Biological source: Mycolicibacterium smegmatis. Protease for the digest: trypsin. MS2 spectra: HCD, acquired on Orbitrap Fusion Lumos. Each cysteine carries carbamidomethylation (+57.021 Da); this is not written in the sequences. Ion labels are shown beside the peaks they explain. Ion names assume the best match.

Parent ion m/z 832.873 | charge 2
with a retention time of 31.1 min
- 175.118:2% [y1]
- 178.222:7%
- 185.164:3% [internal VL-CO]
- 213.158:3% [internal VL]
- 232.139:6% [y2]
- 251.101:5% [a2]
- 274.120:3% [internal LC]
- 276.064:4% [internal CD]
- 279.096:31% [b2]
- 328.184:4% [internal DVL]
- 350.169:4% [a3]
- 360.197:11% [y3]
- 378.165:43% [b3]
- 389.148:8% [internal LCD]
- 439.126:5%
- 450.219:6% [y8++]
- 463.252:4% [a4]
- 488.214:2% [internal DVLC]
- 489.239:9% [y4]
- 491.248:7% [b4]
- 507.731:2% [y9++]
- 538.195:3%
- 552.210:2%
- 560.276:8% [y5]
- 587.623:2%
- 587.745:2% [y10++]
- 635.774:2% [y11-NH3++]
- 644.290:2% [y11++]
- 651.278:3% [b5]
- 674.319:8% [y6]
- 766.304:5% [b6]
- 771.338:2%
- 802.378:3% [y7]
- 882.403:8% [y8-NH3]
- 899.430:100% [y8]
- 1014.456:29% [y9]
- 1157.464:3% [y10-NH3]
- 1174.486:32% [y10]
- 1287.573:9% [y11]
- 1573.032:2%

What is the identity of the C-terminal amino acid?
Arginine, symbol R.

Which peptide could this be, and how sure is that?
1) YDVLCDPQNAEQGR (99%)